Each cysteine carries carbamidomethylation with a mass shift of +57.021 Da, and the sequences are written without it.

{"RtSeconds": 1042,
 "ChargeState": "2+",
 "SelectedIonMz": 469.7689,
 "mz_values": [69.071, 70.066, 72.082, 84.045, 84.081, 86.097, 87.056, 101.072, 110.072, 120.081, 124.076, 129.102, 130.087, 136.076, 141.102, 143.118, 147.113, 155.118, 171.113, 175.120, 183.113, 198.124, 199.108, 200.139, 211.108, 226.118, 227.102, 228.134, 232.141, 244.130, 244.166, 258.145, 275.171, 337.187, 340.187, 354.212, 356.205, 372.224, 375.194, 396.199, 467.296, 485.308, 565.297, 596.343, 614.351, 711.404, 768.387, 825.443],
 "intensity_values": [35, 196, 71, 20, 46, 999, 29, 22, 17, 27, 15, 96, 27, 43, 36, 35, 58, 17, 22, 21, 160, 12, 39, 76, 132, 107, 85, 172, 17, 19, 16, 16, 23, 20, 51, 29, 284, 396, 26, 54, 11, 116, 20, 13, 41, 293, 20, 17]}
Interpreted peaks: 147.113 = y1 +K | 275.171 = y2 +Q | 372.224 = y3 +P | 485.308 = y4 +L | 614.351 = y5 +E | 711.404 = y6 +P | 356.205 = y6^2+ | 825.443 = y7 +N | 228.134 = b2 +IN | 129.102 = y1-18 | 130.087 = y1-17 | 258.145 = y2-17 | 354.212 = y3-18 | 467.296 = y4-18 | 596.343 = y5-18 | 211.108 = b2-17 | 200.139 = a2 | 198.124 = int PQ-28 | 199.108 = int PE-28 | 226.118 = int PQ | 227.102 = int PE | 340.187 = int PEL | 565.297 = int PELPQ | 70.066 = imm. P | 84.045 = imm. E-18 | 84.081 = imm. K-17 | 86.097 = imm. L/I | 87.056 = imm. N | 101.072 = imm. Q
Candidate peptides:
  INPELPQK (high)
Modified residues: none
Formula: C42H71N11O13
Precursor error: -0.0 ppm
Intensity explained: 84%
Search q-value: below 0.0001
Source protein: Membrane protein (MXAN_6520, Q1CY80)
Residues: 426-433
Species: Myxococcus xanthus
Precursor neutral mass: 937.523 Da
Stretches of unproven order: none

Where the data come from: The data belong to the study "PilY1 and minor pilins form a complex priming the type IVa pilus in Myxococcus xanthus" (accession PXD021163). The sample comes from Myxococcus xanthus DK 1622. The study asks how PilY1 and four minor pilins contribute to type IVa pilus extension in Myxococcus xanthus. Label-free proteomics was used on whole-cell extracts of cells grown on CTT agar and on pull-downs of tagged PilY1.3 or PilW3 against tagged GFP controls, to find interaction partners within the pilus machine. Sample conditions: strain: DK1622 derivative. For digestion, trypsin was used. Spectra from Q Exactive.